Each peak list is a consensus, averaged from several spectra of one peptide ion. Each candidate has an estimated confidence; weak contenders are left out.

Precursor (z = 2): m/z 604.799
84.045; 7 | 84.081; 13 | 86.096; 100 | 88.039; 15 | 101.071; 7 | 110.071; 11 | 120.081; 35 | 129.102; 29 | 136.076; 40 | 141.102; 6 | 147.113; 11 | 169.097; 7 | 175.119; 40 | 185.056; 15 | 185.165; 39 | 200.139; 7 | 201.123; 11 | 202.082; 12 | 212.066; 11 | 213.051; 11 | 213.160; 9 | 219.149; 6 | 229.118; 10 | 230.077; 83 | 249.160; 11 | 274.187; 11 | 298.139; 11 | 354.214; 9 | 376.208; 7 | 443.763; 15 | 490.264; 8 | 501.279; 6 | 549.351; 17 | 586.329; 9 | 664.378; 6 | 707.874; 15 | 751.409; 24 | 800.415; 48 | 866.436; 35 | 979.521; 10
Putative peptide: DNLDSDFKVR - 99%
Molecular formula: C51H81N15O19; Theoretical neutral mass: 1207.5833 Da; From protein: Small ribosomal subunit protein uS3 (rpsC, P0A7V3); Taxon: Escherichia coli
What each peak is: 84.08 [imm(K-NH3)]; 86.10 [imm(L/I)]; 88.04 [a1]; 120.08 [imm(F)]; 175.12 [y1]; 201.12 [LD-CO internal]; 202.08 [a2]; 212.07 [b2-H2O]; 213.05 [b2-NH3]; 229.12 [LD internal]; 230.08 [b2]; 274.19 [y2]; 376.21 [y6++]; 490.26 [y8++]; 549.35 [y4]; 664.38 [y5]; 751.41 [y6]; 866.44 [y7]; 979.52 [y8]

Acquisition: Derived from Escherichia coli. Fragmented using HCD.